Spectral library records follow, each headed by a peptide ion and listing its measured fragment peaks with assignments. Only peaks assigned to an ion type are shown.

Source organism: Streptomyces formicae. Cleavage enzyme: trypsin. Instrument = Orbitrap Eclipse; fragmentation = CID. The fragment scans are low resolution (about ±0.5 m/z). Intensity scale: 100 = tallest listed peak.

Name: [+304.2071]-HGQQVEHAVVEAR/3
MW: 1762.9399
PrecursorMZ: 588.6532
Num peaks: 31
246.18 45 y2
322.64 7 y6^2
375.26 5 y3
378.19 42 b4^2
391.13 17 y7^2
427.78 27 b5^2
442.32 14 b1
474.26 11 y4
492.37 45 b6^2
505.18 9 y9^2
560.82 62 b7^2
569.32 7 y10^2
573.40 38 y5
574.21 6 y5 M+1
582.66 13 precursor-18^3
596.27 21 b8^2
627.33 11 b3
644.41 46 y6
645.73 41 b9^2
695.36 16 b10^2
755.30 7 b4
759.93 100 b11^2
781.46 30 y7
782.44 10 y7 M+1
795.39 9 b12^2
854.49 16 b5
910.48 23 y8
911.50 10 y8 M+1
983.54 21 b6
984.53 6 b6 M+1
1009.54 9 y9
How sure: 99%

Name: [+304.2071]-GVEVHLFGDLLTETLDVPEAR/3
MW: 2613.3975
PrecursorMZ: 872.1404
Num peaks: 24
413.78 18 b5^2
470.30 11 b6^2
472.23 54 y4
473.25 14 y4 M+1
571.31 23 y5
590.32 12 b3
686.39 54 y6 or b10^2
689.44 16 b4
742.89 31 b11^2
799.44 16 y7
800.44 9 y7 M+1
826.60 10 b5
858.45 19 b13^2
899.43 9 b14-18^2
900.49 26 y8
901.49 11 y8 M+1
955.98 10 b15-18^2
1022.99 56 b16^2
1029.55 14 y9
1030.50 10 y9 M+1
1072.54 100 b17^2
1130.53 37 y10
1131.58 31 y10 M+1
1243.68 14 y11
How sure: 99%

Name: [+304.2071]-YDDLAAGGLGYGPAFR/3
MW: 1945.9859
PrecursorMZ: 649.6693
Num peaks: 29
469.14 3 y9^2
477.31 9 b6^2
490.30 47 y4
491.20 9 y4 M+1
497.78 6 y10^2
505.87 17 b7^2
534.35 93 b8^2
547.30 70 y5
548.29 14 y5 M+1
590.83 79 b9^2
619.30 100 b10^2
698.28 3 b3
700.82 46 b11^2
710.35 32 y6
711.34 10 y6 M+1
729.28 50 b12^2
767.35 77 y7
768.31 19 y7 M+1
811.46 5 b4
813.35 4 b14^2
880.44 5 y8
882.36 8 b5
886.92 8 b15^2
953.50 6 b6
994.48 5 y10
1010.45 5 b7
1067.48 15 b8
1068.43 4 b8 M+1
1237.57 3 b10
How sure: 99%

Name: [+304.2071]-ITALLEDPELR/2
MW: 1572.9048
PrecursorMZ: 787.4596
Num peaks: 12
288.22 16 y2
418.26 12 b1
497.26 4 y4-17
514.32 100 y4
612.26 4 y5-17
629.26 6 y5
703.45 8 b4
816.52 4 b5
945.48 9 b6
1060.60 64 b7
1156.54 5 y10
1157.59 21 b8
How sure: 99%

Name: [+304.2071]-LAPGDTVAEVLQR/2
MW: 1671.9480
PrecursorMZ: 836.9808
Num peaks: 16
390.33 9 a1
418.32 33 b1
489.30 45 b2
515.27 15 y4
758.42 24 b5
828.07 10 precursor-18^2
915.53 36 y8
916.48 6 y8 M+1
958.49 6 b7
1158.58 11 b9
1166.52 6 y11-18
1184.64 100 y11
1185.51 17 y11 M+1
1255.66 54 y12
1256.62 9 y12 M+1
1498.82 6 b12
How sure: 99%